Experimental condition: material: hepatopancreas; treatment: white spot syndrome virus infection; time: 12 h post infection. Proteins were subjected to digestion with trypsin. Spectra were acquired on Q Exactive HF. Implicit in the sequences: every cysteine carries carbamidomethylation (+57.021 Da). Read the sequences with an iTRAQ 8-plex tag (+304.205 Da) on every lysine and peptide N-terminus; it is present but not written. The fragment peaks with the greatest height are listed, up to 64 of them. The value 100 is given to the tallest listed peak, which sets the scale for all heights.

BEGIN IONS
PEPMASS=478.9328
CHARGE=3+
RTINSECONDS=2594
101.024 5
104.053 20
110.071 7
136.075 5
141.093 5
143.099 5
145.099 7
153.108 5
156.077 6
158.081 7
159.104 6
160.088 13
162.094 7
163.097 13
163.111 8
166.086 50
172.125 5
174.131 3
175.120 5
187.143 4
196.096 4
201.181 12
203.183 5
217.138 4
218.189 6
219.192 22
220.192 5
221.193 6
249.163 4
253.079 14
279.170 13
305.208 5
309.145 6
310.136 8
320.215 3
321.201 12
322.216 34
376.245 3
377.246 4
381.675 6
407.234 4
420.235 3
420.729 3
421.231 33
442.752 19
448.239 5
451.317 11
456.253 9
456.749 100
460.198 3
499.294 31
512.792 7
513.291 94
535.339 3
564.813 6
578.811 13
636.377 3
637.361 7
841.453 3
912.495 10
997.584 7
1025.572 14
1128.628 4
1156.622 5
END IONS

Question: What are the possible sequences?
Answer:
1) HRNEALMLF | 0.98

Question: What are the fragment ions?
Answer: 104.05 is imm M, 110.07 is imm H, 166.09 is y1, 279.17 is y2, 421.23 is b4(2+), 448.24 is b5-NH3(2+), 456.75 is b5(2+), 513.29 is b6(2+), 578.81 is b7(2+), 841.45 is b4, 912.50 is b5, 997.58 is a6, 1025.57 is b6, 1128.63 is a7, 1156.62 is b7

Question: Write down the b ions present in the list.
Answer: b4, b5, b6 and b7.

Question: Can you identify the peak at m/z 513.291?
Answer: m/z 513.291 is identified as b6(2+), representing the first 6 residues (HRNEAL), charge 2+.